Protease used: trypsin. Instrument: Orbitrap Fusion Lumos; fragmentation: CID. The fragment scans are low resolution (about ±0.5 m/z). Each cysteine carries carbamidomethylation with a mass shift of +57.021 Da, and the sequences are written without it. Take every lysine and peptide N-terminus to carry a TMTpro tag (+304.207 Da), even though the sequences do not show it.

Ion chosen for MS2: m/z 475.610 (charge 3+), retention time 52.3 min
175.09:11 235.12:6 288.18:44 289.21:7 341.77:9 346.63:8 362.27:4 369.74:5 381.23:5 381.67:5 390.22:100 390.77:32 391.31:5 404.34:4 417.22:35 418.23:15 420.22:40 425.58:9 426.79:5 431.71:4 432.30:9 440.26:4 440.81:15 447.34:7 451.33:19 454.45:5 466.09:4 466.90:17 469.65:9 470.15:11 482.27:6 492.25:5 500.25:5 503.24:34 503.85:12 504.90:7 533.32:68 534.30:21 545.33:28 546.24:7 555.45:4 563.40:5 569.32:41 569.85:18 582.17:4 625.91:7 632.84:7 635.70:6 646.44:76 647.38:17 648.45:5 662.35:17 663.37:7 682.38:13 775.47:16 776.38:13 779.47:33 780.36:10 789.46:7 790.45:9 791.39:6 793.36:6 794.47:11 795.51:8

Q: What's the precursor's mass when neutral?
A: 1423.808 Da. Working: subtract the proton mass 1.00728 from the m/z, then multiply by 3.

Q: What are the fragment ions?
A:
y6++	390.22
b3	646.44
b2	533.32
y2	288.18
b7++	569.32
b1	420.22
y3	417.22
y8++	503.24
y6	779.47
y4	545.33
b2 isotope	534.30
b3 isotope	647.38
b5++	440.81
y5	682.38
y1	175.09
y6 isotope	780.36
y5++	341.77
precursor-H2O+++	469.65
y4 isotope	546.24
b8++	625.91

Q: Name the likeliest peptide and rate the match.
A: DLLPHQELR - secure, 99%

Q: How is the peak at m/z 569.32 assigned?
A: At m/z 569.32 the ion is b7++, which denotes the first 7 residues (DLLPHQE), charge 2+.

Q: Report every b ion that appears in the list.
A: b1, b2, b3, b5, b7 and b8.

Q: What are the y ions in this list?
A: y1, y2, y3, y4, y5, y6 and y8.

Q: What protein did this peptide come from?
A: Activating signal cointegrator 1 (TRIP4, Q15650), residues 246 to 254.